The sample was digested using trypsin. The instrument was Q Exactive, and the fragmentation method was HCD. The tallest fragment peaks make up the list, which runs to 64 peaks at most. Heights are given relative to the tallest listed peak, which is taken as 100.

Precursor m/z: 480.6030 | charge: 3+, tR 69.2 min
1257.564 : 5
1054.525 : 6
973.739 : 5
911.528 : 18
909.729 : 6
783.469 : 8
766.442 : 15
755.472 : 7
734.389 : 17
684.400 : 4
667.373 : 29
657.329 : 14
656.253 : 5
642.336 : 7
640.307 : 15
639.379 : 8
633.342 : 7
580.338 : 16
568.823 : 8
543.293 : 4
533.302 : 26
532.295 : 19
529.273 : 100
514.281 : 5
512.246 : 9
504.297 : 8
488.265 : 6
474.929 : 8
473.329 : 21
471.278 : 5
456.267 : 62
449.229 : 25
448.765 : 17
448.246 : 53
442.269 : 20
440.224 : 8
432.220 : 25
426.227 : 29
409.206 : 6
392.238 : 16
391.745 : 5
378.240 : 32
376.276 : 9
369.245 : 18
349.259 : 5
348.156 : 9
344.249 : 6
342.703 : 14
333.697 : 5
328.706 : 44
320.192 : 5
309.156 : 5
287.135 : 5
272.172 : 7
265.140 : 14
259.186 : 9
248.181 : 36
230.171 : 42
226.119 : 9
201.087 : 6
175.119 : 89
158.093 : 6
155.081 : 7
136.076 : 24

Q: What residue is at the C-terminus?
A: Arginine, symbol R.

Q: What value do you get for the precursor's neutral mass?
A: 1438.787 Da, i.e. (m/z − 1.00728) × 3.

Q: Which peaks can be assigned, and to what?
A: 175.119 is y1, 432.220 is y4, 529.273 is y5, 265.140 is y5++, 657.329 is y6, 1054.525 is y10, 684.400 is b4, 342.703 is b4++, 783.469 is b5, 392.238 is b5++, 911.528 is b6, 456.267 is b6++, 533.302 is b8++, 568.823 is b9++, 633.342 is b10++, 158.093 is y1-NH3, 287.135 is y2-NH3, 512.246 is y5-NH3, 640.307 is y6-NH3, 580.338 is b3-NH3, 667.373 is b4-NH3, 333.697 is b4-H2O++, 766.442 is b5-NH3, 755.472 is a5, 474.929 is parent-NH3+++, 155.081 is int. PG, 201.087 is int. AE, 226.119 is int. QP, 230.171 is cleaved tag

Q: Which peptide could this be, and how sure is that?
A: (+229.16)-RPNSVQPGAER, probability 0.99

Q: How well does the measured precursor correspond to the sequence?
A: The mass error is +1.9 ppm, as the calculated m/z is 480.6021.